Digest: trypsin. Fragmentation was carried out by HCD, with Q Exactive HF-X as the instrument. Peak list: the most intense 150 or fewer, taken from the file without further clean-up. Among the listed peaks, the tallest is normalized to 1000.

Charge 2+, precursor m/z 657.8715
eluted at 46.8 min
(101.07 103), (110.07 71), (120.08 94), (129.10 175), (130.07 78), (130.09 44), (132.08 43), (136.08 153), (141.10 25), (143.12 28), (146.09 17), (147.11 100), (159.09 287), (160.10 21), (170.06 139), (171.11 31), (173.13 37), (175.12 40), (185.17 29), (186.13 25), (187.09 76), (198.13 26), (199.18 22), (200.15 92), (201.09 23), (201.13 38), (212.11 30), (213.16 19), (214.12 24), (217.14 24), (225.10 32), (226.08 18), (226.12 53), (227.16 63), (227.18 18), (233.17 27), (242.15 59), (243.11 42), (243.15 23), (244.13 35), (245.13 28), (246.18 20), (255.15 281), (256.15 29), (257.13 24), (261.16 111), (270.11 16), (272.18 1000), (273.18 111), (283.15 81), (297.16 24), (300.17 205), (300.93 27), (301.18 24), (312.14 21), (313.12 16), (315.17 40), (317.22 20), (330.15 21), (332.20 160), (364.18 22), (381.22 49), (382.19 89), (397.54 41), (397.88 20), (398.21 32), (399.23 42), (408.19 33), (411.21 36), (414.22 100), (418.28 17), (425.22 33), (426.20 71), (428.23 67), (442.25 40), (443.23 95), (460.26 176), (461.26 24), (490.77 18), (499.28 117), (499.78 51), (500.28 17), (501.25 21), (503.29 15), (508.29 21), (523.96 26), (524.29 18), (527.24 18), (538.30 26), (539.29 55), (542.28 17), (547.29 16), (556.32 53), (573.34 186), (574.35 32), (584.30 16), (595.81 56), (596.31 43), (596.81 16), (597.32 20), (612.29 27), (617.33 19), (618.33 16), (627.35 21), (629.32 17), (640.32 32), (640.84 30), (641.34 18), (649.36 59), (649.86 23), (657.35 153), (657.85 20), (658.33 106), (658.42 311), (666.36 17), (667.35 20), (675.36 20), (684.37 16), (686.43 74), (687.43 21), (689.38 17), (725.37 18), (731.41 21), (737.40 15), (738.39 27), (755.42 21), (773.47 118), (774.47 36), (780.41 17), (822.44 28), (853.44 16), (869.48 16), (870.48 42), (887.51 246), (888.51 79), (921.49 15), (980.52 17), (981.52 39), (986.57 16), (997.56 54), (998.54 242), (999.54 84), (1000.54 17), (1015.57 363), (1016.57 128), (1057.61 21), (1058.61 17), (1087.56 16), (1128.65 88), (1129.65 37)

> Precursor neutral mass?
First m/z − 1.00728, then × 2: 1313.728 Da.

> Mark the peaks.
147.11: y1
261.16: y2
332.20: y3
460.26: y4
573.34: y5
686.43: y6
773.47: y7
887.51: y8
1015.57: y9
508.29: y9^2+
1128.65: y10
300.17: b2
428.23: b3
542.28: b4
129.10: y1-H2O
130.09: y1-NH3
243.15: y2-H2O
244.13: y2-NH3
315.17: y3-NH3
442.25: y4-H2O
443.23: y4-NH3
556.32: y5-NH3
870.48: y8-NH3
997.56: y9-H2O
998.54: y9-NH3
499.28: y9-H2O^2+
411.21: b3-NH3
612.29: b5-NH3
725.37: b6-NH3
272.18: a2
649.36: precursor-NH3^2+
173.13: internal SL-CO
199.18: internal LL-CO
201.13: internal SL
227.18: internal LL
242.15: internal IQ
243.11: internal QN
312.14: internal QNS-H2O
330.15: internal QNS
101.07: imm. Q
159.09: imm. W
160.10: imm. W iso1
273.18: a2 iso1
301.18: b2 iso1
461.26: y4 iso1
499.78: y9-H2O^2+ iso1
574.35: y5 iso1
649.86: precursor-NH3^2+ iso1
687.43: y6 iso1
774.47: y7 iso1
888.51: y8 iso1
999.54: y9-NH3 iso1
1000.54: y9-NH3 iso2
1016.57: y9 iso1
1129.65: y10 iso1

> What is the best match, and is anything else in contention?
WIQNSLLQANK
How sure: very high, 99%
Next best: -

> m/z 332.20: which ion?
The ion at m/z 332.20 is y3, corresponding to the last 3 residues (ANK), charge 1+.

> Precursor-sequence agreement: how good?
Error in ppm: +14.6 (calculated m/z 657.8619).

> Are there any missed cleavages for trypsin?
None.